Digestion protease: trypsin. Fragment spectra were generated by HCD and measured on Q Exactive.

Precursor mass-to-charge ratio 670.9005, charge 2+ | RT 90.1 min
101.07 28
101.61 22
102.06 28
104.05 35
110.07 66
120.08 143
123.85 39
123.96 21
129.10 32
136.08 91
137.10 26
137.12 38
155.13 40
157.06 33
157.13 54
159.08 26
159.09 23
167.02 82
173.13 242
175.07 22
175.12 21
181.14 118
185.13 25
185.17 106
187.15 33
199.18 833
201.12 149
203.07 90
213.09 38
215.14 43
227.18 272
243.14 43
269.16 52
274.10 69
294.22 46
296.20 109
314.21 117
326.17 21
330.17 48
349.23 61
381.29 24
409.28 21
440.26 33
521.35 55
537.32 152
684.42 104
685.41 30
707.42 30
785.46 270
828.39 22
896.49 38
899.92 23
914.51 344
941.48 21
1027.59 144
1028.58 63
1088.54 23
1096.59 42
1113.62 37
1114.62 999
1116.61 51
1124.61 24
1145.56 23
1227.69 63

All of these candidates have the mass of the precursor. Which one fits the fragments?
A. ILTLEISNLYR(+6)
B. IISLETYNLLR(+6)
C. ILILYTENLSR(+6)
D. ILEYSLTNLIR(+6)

B, peptide IISLETYNLLR(+6).

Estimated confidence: firm
Marked peaks:
102.06  imm(E)
136.08  imm(Y)
173.13  int. IS-CO
181.14  y1
199.18  a2
201.12  int. IS
215.14  int. LE-CO
227.18  b2
243.14  int. LE
294.22  y2
296.20  b3-H2O
314.21  b3
330.17  int. SLE
409.28  b4-H2O
521.35  y4
684.42  y5
785.46  y6
896.49  y7-H2O
914.51  y7
1027.59  y8
1114.62  y9